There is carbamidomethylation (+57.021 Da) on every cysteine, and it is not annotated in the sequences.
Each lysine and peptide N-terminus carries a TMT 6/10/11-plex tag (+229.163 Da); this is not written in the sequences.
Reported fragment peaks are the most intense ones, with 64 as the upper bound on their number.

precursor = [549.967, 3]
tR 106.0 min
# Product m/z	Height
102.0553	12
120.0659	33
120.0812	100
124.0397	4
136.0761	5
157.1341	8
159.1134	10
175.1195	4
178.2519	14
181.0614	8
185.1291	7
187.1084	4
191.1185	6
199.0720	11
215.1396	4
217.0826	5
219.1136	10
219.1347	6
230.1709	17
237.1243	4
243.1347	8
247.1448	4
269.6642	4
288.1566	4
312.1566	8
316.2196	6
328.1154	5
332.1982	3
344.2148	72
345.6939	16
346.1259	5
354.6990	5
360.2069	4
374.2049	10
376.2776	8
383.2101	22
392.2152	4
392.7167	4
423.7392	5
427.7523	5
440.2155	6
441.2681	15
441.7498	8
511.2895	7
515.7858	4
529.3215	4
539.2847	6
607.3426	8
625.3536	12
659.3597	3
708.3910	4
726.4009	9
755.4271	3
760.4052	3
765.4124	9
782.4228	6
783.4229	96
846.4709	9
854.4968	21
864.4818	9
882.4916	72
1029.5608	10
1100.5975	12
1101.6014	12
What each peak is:
- 120.0812: immonium F
- 783.4229: b6
- 344.2148: b1
- 882.4916: b7
- 120.0659: y1
- 854.4968: a7
- 230.1709: intact tag
- 441.2681: b2
- 1101.6014: b9+i
- 625.3536: b4
- 1100.5975: b9
- 102.0553: y1-H2O
- 199.0720: int ES-H2O
- 1029.5608: b8
- 219.1136: int FA
- 159.1134: int SV-CO
- 765.4124: b6-H2O
- 726.4009: b5
- 864.4818: b7-H2O
- 157.1341: int AL-CO
- 607.3426: b4-H2O
- 243.1347: int LE
- 185.1291: int AL
- 191.1185: int FA-CO
- 316.2196: a1
- 539.2847: int PPSTGV
- 440.2155: int PPSTG
- 219.1347: y2
- 217.0826: int ES
- 215.1396: int LE-CO
- 708.3910: b5-H2O
- 288.1566: y3-H2O
- 187.1084: int SV
- 247.1448: int VF
- 332.1982: int FAL
- 755.4271: a6
Hits:
1) NPPSTGVFALESVT, secure
Molecular formula: C71[13C]4H119N16[15N]O24; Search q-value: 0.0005; Taxon: Desulfitobacterium hafniense; Precursor neutral mass: 1646.879 Da; Specificity: one end was not made by the enzyme

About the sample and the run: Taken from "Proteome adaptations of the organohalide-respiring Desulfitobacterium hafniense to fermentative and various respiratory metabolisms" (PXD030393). In terms of species, the sample is from Desulfitobacterium hafniense DCB-2. Conditions of this sample: strain: DCB-2; material: cells; extract: OFF-Gel peptide fraction; fraction: 01. Cleavage enzyme: trypsin. The mass spectrometer used was Orbitrap Fusion Lumos, with HCD as the fragmentation method.